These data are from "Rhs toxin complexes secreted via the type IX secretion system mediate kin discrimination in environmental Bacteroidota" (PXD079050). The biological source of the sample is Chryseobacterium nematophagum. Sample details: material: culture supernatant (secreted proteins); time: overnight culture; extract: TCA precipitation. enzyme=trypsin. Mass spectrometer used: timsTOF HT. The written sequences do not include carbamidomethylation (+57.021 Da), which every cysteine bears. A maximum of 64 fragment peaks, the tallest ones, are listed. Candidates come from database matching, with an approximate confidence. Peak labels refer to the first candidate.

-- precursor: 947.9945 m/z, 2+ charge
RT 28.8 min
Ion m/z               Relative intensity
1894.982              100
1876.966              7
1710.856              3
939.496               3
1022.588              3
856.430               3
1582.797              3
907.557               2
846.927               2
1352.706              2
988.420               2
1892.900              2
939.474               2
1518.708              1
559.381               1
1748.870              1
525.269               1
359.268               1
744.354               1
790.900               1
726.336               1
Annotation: 359.268 = y(3); 559.381 = y(5); 907.557 = y(8); 1022.588 = y(9); 1352.706 = y(12); 1582.797 = y(14); 1710.856 = y(15); 744.354 = b(7); 988.420 = b(9); 1748.870 = b(16); 846.927 = y(15)-H2O 2+; 525.269 = b(5)-H2O; 726.336 = b(7)-H2O; 1518.708 = b(14)-H2O; 939.474 = precursor-NH3 2+; 1894.982 = precursor
ID: AIQTENSEN[Deamidated]GKYTVIVK, probability 99%
Mods: deamidation on N9 | Calculated monoisotopic mass: 1893.9684 Da | Bonds covered: 9 of 16 | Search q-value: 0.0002